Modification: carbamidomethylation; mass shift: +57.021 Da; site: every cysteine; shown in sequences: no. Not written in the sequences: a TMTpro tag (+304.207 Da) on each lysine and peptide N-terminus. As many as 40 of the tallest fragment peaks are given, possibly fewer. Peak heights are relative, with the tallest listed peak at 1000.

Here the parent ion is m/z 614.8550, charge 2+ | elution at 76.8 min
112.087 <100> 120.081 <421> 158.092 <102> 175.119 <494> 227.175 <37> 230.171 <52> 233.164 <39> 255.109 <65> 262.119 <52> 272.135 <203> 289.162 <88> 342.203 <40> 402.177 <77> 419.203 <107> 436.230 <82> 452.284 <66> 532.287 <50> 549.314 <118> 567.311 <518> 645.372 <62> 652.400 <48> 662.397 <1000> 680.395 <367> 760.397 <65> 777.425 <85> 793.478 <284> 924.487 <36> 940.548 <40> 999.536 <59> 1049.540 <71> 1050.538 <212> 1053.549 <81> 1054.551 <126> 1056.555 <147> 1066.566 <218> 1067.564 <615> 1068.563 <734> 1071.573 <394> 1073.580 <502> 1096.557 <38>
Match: FDILFNR
Chance of being right: 0.99
Explained intensity: 56%; Backbone bonds with an ion: 6 of 6; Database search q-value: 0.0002; Order taken from the database: none
Fragment assignments:
112.087 <100>(Imm-R-NH3) 120.081 <421>(Imm-F) 158.092 <102>(y1-NH3) 175.119 <494>(y1) 227.175 <37>(internal-IL) 230.171 <52>(unassigned) 233.164 <39>(unassigned) 255.109 <65>(unassigned) 262.119 <52>(internal-FN) 272.135 <203>(y2-NH3) 289.162 <88>(y2) 342.203 <40>(internal-DIL) 402.177 <77>(unassigned) 419.203 <107>(y3-NH3) 436.230 <82>(y3) 452.284 <66>(b1) 532.287 <50>(y4-NH3) 549.314 <118>(y4) 567.311 <518>(b2) 645.372 <62>(y5-NH3) 652.400 <48>(a3) 662.397 <1000>(y5) 680.395 <367>(b3) 760.397 <65>(y6-NH3) 777.425 <85>(y6) 793.478 <284>(b4) 924.487 <36>(unassigned) 940.548 <40>(b5) 999.536 <59>(unassigned) 1049.540 <71>(unassigned) 1050.538 <212>(unassigned) 1053.549 <81>(unassigned) 1054.551 <126>(unassigned) 1056.555 <147>(unassigned) 1066.566 <218>(unassigned) 1067.564 <615>(unassigned) 1068.563 <734>(unassigned) 1071.573 <394>(unassigned) 1073.580 <502>(unassigned) 1096.557 <38>(unassigned)

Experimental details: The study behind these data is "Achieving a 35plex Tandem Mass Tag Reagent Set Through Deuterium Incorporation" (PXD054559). Sample origin: Homo sapiens. Cell lysis in 8 M urea/EPPS, reduction (TCEP), alkylation (iodoacetamide), chloroform-methanol precipitation, Lys-C/trypsin digestion, TMTpro/TMTproD labelling with bridge channel, pooling, Sep-Pak desalting; Orbitrap Exploris 480 / Eclipse LC-MS/MS. The sample: material: cells. Proteins were cut into peptides with trypsin. Fragmentation was done with HCD.